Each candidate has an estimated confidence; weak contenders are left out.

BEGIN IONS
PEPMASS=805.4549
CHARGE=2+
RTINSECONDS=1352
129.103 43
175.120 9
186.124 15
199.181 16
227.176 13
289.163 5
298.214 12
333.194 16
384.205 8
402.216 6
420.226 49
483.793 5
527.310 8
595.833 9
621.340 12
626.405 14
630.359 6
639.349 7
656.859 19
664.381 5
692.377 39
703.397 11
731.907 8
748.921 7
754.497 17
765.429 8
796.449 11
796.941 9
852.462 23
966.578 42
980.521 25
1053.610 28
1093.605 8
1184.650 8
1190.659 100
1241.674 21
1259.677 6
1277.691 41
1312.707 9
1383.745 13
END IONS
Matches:
  LIAAGMSPDKPAALVR, 0.90
Elemental formula: C71H124N20O20S | Theoretical neutral mass: 1608.9021 Da | Error: -4.3 ppm | Stretches of unproven order: P8-D9, P11-V15
Annotation: 175.120 is y1+, 199.181 is a2+, 227.176 is b2+, 298.214 is b3+, 483.793 is y9++, 527.310 is y10++, 621.340 is y12++, 626.405 is y6+, 656.859 is y13++, 692.377 is y14++, 748.921 is y15++, 754.497 is y7+, 966.578 is y9+, 1053.610 is y10+, 1184.650 is y11+, 1241.674 is y12+, 1312.707 is y13+, 1383.745 is y14+
Further peaks fit a co-eluting peptide: FGKSPIQSTYLVNR, 2+, precursor 805.44. Ions: 289.163 is y2+, 333.194 is b3+, 420.226 is b4+, 664.381 is y5+, 765.429 is y6+, 852.462 is y7+, 980.521 is y8+, 1093.605 is y9+, 1190.659 is y10+, 1277.691 is y11+

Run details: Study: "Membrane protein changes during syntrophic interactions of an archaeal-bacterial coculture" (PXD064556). Species listed for the study: Nitratidesulfovibrio vulgaris str. Hildenborough and Methanococcus maripaludis S2. Stationary-phase cells pelleted, washed, sonicated in Tris; 100 µg protein reduced, alkylated and trypsin-digested by protein aggregation capture; peptides analysed by EASY nanoLC1000 with Orbitrap Exploris 480 MS/MS, label-free. Sample details: material: whole cells; medium: CCMA medium, anaerobic, 37 °C; time: stationary phase. Peptides were produced with trypsin as the protease. The instrument was Orbitrap Exploris 480, and the fragmentation method was HCD.